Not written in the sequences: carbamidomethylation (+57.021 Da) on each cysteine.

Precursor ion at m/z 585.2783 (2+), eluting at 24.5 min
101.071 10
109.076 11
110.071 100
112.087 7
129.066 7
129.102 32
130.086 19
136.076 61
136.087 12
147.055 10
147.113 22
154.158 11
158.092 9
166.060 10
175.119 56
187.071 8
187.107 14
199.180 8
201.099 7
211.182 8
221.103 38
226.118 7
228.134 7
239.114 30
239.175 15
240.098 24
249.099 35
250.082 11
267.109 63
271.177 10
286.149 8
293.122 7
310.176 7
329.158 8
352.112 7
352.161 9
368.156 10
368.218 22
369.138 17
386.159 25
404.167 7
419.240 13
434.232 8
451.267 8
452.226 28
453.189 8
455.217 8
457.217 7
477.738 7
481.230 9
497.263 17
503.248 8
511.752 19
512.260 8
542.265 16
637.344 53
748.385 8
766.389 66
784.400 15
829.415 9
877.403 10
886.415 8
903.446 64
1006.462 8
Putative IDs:
1) EHHEWYLR (confidence 99%)
Modifications: none | Formula: C54H72N16O14 | Calculated monoisotopic mass: 1168.5414 Da | Backbone bonds with an ion: 5 of 7 | Measured neutral mass: 1168.542 Da | Order not fixed by the main ion series: E1-H2, Y6-L7
Annotated peaks:
- imm(H), 110.071
- imm(R-NH3), 112.087
- imm(Y), 136.076
- y1-NH3, 158.092
- y1, 175.119
- a2, 239.114
- b2-H2O, 249.099
- b2, 267.109
- y2-NH3, 271.177
- b3-H2O, 386.159
- b3, 404.167
- y3, 451.267
- y6++, 452.226
- internal HEW, 453.189
- y7-H2O++, 511.752
- y4, 637.344
- y5-H2O, 748.385
- y5, 766.389
- y6-NH3, 886.415
- y6, 903.446

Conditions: Sample conditions: run type: standard. Which fragmentation method? HCD. Sample: chemically synthesised peptides.